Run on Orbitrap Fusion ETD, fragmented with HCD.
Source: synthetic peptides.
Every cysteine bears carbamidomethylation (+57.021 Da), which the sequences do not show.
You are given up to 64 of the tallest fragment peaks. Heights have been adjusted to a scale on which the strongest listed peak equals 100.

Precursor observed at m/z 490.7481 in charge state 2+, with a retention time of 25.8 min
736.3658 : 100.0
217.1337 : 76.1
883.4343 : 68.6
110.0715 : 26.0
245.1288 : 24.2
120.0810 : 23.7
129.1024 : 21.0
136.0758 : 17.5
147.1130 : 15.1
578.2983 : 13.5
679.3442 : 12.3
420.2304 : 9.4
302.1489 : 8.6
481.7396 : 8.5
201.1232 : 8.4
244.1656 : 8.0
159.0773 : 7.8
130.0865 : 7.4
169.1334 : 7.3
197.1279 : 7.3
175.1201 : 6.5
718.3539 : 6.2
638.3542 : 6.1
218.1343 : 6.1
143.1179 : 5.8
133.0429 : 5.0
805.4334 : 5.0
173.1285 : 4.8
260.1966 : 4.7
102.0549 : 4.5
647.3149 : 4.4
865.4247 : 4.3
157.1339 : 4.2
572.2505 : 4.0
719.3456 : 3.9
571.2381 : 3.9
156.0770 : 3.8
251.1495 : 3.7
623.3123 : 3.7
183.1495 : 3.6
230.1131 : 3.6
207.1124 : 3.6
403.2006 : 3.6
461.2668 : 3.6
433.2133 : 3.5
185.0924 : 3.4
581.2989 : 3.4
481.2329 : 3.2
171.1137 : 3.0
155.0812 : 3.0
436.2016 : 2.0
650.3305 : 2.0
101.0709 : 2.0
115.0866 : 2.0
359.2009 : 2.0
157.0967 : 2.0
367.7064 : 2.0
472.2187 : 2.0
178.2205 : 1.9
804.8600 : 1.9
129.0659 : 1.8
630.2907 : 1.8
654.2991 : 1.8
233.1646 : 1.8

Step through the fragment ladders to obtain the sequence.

A precursor at m/z 490.7481 with charge 2+ means a neutral mass of 979.482 Da.

Start at 19.018 (water plus a proton) and follow the y series from the C-terminus:
y1 147.1130: +128.0952 = K
y2 260.1966: +113.0836 = L/I
y3 420.2304: +160.0338 = C(+57.02)
y5 578.2983: +158.0679 = a gap consistent with A + S, or G + T
y6 679.3442: +101.0459 = T
y7 736.3658: +57.0216 = G
y8 883.4343: +147.0685 = F
Step from the final y ion to the whole peptide (MH+): 97.05 = P

b ladder, read from the N-terminal end, beginning with a proton (1.007):
b2 245.1288: +244.1215 = a gap consistent with F + P, or L/I + M
b3 302.1489: +57.0201 = G
b4 403.2006: +101.0517 = T

What the steps support is PFGT<158.0679>CLK; they leave the rest open. Read L as L or I.

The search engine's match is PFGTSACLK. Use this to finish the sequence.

158.0679: SA, 158.069 by calculation
Total: 979.480 Da calculated, 979.482 Da from the precursor.

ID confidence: 99%
Explained peaks:
immonium F: 120.0810
y1-H2O: 129.1024
y1-NH3: 130.0865
immonium C(cam): 133.0429
y1: 147.1130
int. GT: 159.0773
a2: 217.1337
a2 M+1: 218.1343
b2: 245.1288
y2: 260.1966
b3: 302.1489
b4: 403.2006
y3: 420.2304
y8-H2O^2: 433.2133
b5-H2O: 472.2187
precursor-H2O^2: 481.7396
y5: 578.2983
y6: 679.3442
y7-H2O: 718.3539
y7-NH3: 719.3456
y7: 736.3658
y8-H2O: 865.4247
y8: 883.4343